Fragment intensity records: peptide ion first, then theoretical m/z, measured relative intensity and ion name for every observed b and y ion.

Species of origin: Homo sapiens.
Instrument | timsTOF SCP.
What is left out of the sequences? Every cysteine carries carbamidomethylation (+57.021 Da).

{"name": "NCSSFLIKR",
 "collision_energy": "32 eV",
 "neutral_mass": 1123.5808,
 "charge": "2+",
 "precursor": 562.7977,
 "peaks": [[275.08,50,"b2"],[303.21,46,"y2"],[362.11,21,"b3"],[416.30,63,"y3"],[529.38,65,"y4"],[596.21,28,"b5"],[676.45,35,"y5"],[709.30,23,"b6"],[763.48,100,"y6"],[850.51,86,"y7"],[1010.55,23,"y8"]]}

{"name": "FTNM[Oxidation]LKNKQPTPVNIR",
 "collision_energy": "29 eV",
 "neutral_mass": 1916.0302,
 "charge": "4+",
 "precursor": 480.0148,
 "peaks": [[249.12,28,"b2"],[288.20,22,"y2"],[363.17,14,"b3"],[398.74,52,"y7++"],[402.25,34,"y3"],[462.77,40,"y8++"],[497.26,17,"b8++"],[501.31,16,"y4"],[561.29,17,"b9++"],[598.37,100,"y5"],[699.41,40,"y6"],[758.40,26,"b13++"],[796.47,54,"y7"],[993.52,26,"b8"],[1166.66,12,"y10"]]}

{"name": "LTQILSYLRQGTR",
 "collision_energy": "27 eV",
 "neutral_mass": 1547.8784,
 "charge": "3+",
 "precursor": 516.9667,
 "peaks": [[333.19,25,"y3"],[343.20,28,"b3"],[447.25,44,"y7++"],[456.28,29,"b4"],[461.25,10,"y4"],[490.77,28,"y8++"],[547.31,55,"y9++"],[603.85,52,"y10++"],[656.40,32,"b6"],[667.88,100,"y11++"],[718.40,51,"y12++"],[980.53,24,"y8"]]}

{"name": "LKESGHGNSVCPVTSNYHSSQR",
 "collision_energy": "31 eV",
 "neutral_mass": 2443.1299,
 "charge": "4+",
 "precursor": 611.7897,
 "peaks": [[303.18,55,"y2"],[326.67,62,"b6++"],[389.19,50,"y6++"],[412.21,34,"b8++"],[446.21,31,"y7++"],[455.72,100,"b9++"],[477.24,67,"y4"],[505.26,45,"b10++"],[515.28,16,"b5"],[540.25,64,"y9++"],[585.27,54,"b11++"],[589.78,47,"y10++"],[614.30,32,"y5"],[638.31,53,"y11++"],[683.33,39,"b13++"],[709.36,6,"b7"],[718.32,46,"y12++"],[777.36,22,"y6"],[777.37,32,"b15++"],[823.41,46,"b8"],[891.41,6,"y7"],[910.44,34,"b9"],[965.43,18,"y17++"],[978.44,29,"y8"],[1009.51,43,"b10"],[1079.49,39,"y9"],[1135.52,30,"b21++"],[1178.55,32,"y10"]]}

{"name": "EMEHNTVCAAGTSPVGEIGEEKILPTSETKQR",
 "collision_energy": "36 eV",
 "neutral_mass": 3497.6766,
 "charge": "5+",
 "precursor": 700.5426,
 "peaks": [[264.10,45,"b4++"],[374.70,82,"y6++"],[390.13,61,"b3"],[425.22,80,"y7++"],[431.27,100,"y3"],[473.75,20,"y8++"],[501.19,64,"b8++"],[527.19,41,"b4"],[530.29,55,"y9++"],[532.32,57,"y4"],[641.23,59,"b5"],[661.36,50,"y5"],[742.28,33,"b6"],[743.31,38,"b14++"],[748.39,46,"y6"],[808.44,17,"y14++"],[841.35,50,"b7"],[849.44,27,"y7"],[929.50,86,"y16++"],[946.50,66,"y8"],[958.01,69,"y17++"],[1001.38,27,"b8"],[1072.42,17,"b9"],[1143.46,31,"b10"]]}

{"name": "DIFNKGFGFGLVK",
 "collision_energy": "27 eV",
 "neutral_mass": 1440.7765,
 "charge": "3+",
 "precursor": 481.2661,
 "peaks": [[246.18,57,"y2"],[376.19,57,"b3"],[416.29,43,"y4"],[476.78,100,"y9++"],[533.81,69,"y10++"],[563.36,35,"y5"],[607.34,47,"y11++"],[620.38,42,"y6"],[824.47,46,"y8"],[952.56,10,"y9"]]}

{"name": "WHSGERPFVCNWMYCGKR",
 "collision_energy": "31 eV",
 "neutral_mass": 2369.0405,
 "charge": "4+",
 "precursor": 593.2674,
 "peaks": [[324.15,88,"b2"],[360.24,18,"y3"],[499.24,7,"b8++"],[500.73,14,"y7++"],[520.27,43,"y4"],[548.77,36,"b9++"],[597.24,41,"b5"],[628.79,71,"b10++"],[637.77,31,"y9++"],[683.33,100,"y5"],[685.81,58,"b11++"],[687.30,7,"y10++"],[753.34,33,"b6"],[814.37,14,"y6"],[887.41,43,"y13++"],[1000.45,7,"y7"],[1274.52,7,"y9"]]}

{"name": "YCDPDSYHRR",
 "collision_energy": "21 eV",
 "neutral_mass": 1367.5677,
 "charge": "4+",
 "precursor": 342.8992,
 "peaks": [[234.64,91,"y3++"],[316.17,100,"y4++"],[324.10,60,"b2"],[359.69,74,"y5++"],[417.20,78,"y6++"],[439.13,57,"b3"]]}

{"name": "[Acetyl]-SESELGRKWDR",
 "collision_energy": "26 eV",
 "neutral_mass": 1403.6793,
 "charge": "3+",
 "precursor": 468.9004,
 "peaks": [[259.09,14,"b2"],[290.15,20,"y2"],[346.12,2,"b3"],[380.71,13,"y5++"],[409.23,29,"y6++"],[465.77,41,"y7++"],[475.17,9,"b4"],[476.23,27,"y3"],[530.29,54,"y8++"],[573.80,100,"y9++"],[604.32,21,"y4"],[615.79,11,"b10++"],[638.33,16,"y10++"]]}

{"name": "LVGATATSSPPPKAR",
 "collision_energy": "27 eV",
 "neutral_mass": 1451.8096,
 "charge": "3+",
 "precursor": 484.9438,
 "peaks": [[246.16,56,"y2"],[270.18,25,"b3"],[284.68,78,"y5++"],[333.21,32,"y6++"],[420.24,40,"y8++"],[470.76,100,"y9++"],[471.30,43,"y4"],[513.30,14,"b6"],[556.81,60,"y11++"],[568.36,55,"y5"],[592.33,54,"y12++"],[620.84,73,"y13++"],[665.41,43,"y6"],[752.44,32,"y7"],[839.47,33,"y8"],[940.52,43,"y9"],[1011.56,17,"y10"]]}

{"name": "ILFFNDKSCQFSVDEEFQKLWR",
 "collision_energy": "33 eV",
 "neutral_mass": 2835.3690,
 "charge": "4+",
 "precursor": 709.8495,
 "peaks": [[227.18,93,"b2"],[361.20,72,"y2"],[374.24,28,"b3"],[439.26,52,"y6++"],[474.28,46,"y3"],[503.78,43,"y7++"],[568.30,100,"y8++"],[602.38,89,"y4"],[625.81,94,"y9++"],[675.35,35,"y10++"],[718.86,51,"y11++"],[730.44,35,"y5"],[792.40,16,"y12++"],[793.89,24,"b13++"],[856.43,34,"y13++"],[877.50,38,"y6"],[965.51,17,"b8"],[979.96,7,"y15++"],[1006.55,32,"y7"],[1158.54,37,"y18++"],[1250.62,9,"y9"]]}

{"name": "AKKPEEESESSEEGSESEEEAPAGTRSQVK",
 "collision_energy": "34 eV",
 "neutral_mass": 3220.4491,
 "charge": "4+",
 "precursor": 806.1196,
 "peaks": [[328.23,66,"b3"],[406.71,74,"b7++"],[461.27,46,"y4"],[514.75,79,"b9++"],[601.78,88,"b11++"],[617.37,64,"y5"],[636.83,62,"y12++"],[666.30,100,"b12++"],[744.87,65,"y14++"],[812.41,71,"b7"],[943.53,45,"y9"]]}

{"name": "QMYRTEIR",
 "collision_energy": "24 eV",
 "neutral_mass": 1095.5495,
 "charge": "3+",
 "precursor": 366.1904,
 "peaks": [[288.20,24,"y2"],[337.70,50,"y5++"],[405.18,6,"b6++"],[417.25,17,"y3"],[419.23,100,"y6++"],[461.73,12,"b7++"],[484.75,24,"y7++"],[518.29,59,"y4"]]}